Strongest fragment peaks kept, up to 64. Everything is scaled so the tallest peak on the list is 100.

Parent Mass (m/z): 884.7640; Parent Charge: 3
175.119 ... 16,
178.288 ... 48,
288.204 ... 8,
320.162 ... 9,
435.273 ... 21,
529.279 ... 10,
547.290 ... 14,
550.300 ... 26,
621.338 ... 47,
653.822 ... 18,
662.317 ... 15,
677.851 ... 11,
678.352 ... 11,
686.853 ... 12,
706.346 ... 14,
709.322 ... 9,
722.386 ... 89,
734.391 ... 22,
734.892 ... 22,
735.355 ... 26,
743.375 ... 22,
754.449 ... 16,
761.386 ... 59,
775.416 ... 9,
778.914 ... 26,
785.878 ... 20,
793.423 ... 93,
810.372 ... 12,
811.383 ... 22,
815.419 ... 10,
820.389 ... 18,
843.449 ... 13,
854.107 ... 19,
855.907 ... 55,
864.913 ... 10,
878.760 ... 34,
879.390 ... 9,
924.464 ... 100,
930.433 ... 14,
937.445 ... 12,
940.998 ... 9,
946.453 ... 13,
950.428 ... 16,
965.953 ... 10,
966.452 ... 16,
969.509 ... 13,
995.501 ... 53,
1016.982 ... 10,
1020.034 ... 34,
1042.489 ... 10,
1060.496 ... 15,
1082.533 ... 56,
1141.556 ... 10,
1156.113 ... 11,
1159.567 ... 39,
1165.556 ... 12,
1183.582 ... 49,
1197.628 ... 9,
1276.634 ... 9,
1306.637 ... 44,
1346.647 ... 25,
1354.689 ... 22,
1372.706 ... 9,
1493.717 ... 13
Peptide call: FATAGVDVPDSVFYTSAMATADFLR (firm)
PTMs: none
Chemical formula: C120H178N28O38S
Monoisotopic mass: 2651.2578 Da
Error: +4.7 ppm
Intensity explained: 60%
Bond coverage: 18 of 24
Source protein: Ribonucleotide monophosphatase NagD (nagD, P0AF25)
Residues: 56-80
Residues the ladder does not order: F1-T3, A4-V6, P9-S11
Assignments: y1 at 175.119, y2 at 288.204, b3 at 320.162, y3 at 435.273, b6-H2O at 529.279, b6 at 547.290, y4 at 550.300, y5 at 621.338, b7 at 662.317, internal PDSVFY at 709.322, y6 at 722.386, b8-H2O at 743.375, b8 at 761.386, y7-H2O at 775.416, y7 at 793.423, parent-H2O^3 at 878.760, y8 at 924.464, y17-H2O^2 at 937.445, y17^2 at 946.453, y9 at 995.501, b11-H2O at 1042.489, b11 at 1060.496, y10 at 1082.533, b12-H2O at 1141.556, b12 at 1159.567, y11 at 1183.582, b13 at 1306.637, y12 at 1346.647, y13 at 1493.717

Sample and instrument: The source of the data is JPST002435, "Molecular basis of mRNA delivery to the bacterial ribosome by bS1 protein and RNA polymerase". In terms of species, the sample is from Escherichia coli. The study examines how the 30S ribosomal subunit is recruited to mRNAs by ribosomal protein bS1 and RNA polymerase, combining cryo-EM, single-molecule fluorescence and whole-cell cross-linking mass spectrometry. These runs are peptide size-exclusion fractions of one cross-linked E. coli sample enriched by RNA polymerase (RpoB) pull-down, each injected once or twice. Sample details: fraction: peptide SEC fraction 6. Enzyme: trypsin. Note that the data were acquired on Orbitrap Fusion Lumos with HCD fragmentation.